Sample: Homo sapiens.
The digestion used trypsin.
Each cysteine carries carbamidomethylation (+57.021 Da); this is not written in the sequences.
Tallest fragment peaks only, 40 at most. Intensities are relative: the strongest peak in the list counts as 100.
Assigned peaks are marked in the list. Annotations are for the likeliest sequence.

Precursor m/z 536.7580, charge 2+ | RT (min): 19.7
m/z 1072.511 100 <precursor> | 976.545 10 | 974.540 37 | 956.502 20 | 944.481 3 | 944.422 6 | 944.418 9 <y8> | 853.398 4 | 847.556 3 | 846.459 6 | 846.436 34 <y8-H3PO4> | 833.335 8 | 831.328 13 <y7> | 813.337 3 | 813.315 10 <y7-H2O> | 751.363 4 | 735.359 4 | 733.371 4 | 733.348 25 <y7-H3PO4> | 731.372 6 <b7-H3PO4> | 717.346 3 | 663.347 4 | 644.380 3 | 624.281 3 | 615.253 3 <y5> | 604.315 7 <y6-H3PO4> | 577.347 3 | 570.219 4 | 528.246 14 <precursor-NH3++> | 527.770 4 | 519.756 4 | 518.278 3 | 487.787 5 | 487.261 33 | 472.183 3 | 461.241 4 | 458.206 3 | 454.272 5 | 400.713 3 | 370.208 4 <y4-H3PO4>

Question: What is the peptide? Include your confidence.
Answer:
- KIESFGS[Phospho]PK (98%)

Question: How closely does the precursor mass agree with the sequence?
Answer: Calculated m/z 536.7574 implies an error of +1.2 ppm.

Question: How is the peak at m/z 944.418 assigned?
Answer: m/z 944.418 is identified as y8, representing the last 8 residues (IESFGSPK), charge 1+.

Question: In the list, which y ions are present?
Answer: y5, y7 and y8.